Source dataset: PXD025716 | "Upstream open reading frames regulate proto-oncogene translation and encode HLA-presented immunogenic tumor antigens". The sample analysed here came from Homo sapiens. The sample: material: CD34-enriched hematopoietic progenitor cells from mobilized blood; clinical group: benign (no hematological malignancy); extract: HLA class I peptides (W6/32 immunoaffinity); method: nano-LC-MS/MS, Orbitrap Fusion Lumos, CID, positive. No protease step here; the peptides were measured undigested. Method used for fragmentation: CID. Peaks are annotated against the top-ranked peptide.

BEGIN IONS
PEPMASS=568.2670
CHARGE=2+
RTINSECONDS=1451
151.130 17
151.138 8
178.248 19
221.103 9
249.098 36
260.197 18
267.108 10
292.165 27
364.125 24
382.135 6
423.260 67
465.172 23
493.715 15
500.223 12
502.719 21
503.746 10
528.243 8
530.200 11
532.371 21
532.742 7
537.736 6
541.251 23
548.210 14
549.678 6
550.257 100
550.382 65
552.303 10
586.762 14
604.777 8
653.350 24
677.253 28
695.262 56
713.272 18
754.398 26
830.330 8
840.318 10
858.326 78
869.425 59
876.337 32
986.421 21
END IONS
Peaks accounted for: 858.326 = b7-H2O, 423.260 = y3, 869.425 = y7, 695.262 = b6-H2O, 249.098 = b2-H2O, 876.337 = b7, 292.165 = int YK, 754.398 = y6, 364.125 = b3-H2O, 653.350 = y5, 465.172 = b4-H2O, 502.719 = b8^2, 986.421 = b8-H2O, 713.272 = b6, 260.197 = y2, 493.715 = b8-H2O^2, 267.108 = b2, 503.746 = y8^2, 552.303 = y4, 382.135 = b3
Candidates, best first:
* EHDTTEYKL | 99%
Modifications: none
Theoretical neutral mass: 1134.5193 Da
Precursor error: +0.1 ppm
Explained intensity: 60%
Backbone bonds with an ion: 8 of 8
From protein: Tyrosine-protein phosphatase non-receptor type 6 (PTPN6, P29350)
Precursor neutral mass: 1134.519 Da
Residues the ladder does not order: none